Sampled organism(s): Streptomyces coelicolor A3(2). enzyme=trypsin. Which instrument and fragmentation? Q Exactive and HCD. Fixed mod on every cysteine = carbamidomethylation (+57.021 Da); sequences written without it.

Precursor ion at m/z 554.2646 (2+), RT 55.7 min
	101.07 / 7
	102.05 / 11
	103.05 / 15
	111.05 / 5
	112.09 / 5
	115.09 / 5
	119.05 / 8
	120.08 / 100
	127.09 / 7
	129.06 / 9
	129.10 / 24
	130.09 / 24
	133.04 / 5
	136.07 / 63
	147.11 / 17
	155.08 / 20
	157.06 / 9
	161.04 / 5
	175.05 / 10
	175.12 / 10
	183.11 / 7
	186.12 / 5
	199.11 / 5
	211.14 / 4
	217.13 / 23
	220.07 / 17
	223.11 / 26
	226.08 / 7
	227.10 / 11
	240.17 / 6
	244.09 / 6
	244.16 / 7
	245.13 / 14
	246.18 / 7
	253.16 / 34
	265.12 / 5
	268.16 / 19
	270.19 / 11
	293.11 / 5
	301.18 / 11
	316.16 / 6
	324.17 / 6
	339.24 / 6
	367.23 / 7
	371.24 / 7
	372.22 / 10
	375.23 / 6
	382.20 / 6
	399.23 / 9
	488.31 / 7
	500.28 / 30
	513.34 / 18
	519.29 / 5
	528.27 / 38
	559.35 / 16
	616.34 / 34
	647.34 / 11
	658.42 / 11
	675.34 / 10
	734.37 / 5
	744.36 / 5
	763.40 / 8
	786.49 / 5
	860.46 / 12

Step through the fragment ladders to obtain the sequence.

The precursor sits at m/z 554.2646 with charge 2+, so the neutral mass is 1106.515 Da.

y series, read from the C-terminus, beginning at water plus a proton (19.018):
y1 147.11: +128.09 = K
y2 244.16: +97.05 = P
y3 301.18: +57.02 = G
y4 372.22: +71.04 = A
y5 519.29: +147.07 = F
y6 616.34: +97.05 = P
y7 763.40: +147.06 = F
y8 860.46: +97.06 = P
Remainder from the last y ion to MH+: 247.06 = a gap that could be C(+57.02) + S

Partial sequence: (247.06 Da)PFPFAGPK.

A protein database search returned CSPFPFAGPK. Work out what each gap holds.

247.06 = C(cam)S (calculated 247.063)
The whole peptide comes to 1106.522 Da, against 1106.515 measured.

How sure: firm, 99%
Assignments:
120.08  imm(F)
129.10  y1-H2O
130.09  y1-NH3
133.04  a1
147.11  y1
220.07  a2
244.16  y2
301.18  y3
316.16  internal PFA
372.22  y4
382.20  y7(2+)
519.29  y5
616.34  y6
763.40  y7
860.46  y8
Probably co-isolated: EGDTGSPEVQVALLSR/3 at m/z 553.28, with y1 175.12, y3 375.23, y4 488.31, y5 559.35, y6 658.42